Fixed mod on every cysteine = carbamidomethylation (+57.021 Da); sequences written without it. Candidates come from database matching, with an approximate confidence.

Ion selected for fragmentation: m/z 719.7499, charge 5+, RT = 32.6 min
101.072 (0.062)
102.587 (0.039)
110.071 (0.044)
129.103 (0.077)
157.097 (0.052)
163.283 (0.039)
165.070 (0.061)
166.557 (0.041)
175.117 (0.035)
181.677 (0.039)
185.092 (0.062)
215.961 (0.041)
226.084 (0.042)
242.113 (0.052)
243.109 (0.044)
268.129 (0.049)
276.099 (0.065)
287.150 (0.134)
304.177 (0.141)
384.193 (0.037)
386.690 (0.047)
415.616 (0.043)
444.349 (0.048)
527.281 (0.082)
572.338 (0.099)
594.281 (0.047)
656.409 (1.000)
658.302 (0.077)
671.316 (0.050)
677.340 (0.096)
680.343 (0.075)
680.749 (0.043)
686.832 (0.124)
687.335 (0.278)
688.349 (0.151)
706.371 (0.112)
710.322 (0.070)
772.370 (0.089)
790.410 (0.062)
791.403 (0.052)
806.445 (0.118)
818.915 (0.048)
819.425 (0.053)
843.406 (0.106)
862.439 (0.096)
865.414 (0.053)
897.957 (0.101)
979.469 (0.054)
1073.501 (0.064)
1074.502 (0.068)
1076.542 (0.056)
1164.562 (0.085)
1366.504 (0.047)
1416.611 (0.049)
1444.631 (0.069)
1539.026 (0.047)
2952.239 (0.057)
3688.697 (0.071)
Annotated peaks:
304.177,b(2)
287.150,b(2)-17
806.445,y(7)
706.371,y(13)(2+)
843.406,b(7)
897.957,y(18)(2+)
572.338,y(5)
862.439,y(17)(2+)
772.370,b(6)
527.281,y(15)(3+)
658.302,b(11)(2+)
129.103,y(1)-18
1444.631,b(12)
1074.502,b(31)(3+)
1073.501,b(9)
101.072,Imm-Q
790.410,y(15)(2+)
242.113,SGP internal
818.915,y(16)(2+)
386.690,b(6)(2+)
594.281,b(10)(2+)
110.071,Imm-H
Peptide candidates:
* FRPENQATENQEPSTAASGPASAATM[Oxidation]KPHPTVQK | 90%
Monoisotopic mass: 3593.7169 Da; Backbone bonds with an ion: 15 of 33; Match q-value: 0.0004; Source protein: RalBP1-associated Eps domain-containing protein 2 (REPS2, Q8NFH8); Protein's organism: Homo sapiens

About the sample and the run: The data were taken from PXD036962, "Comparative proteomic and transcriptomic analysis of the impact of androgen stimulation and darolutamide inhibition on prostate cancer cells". Source species: Homo sapiens. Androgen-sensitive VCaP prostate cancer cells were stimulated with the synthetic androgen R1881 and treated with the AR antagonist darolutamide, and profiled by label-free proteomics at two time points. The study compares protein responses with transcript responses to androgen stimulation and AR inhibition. Sample conditions: strain: VCaP; material: prostate cancer cell line. The peptides result from digestion with trypsin. Measured on Q Exactive Plus (HCD).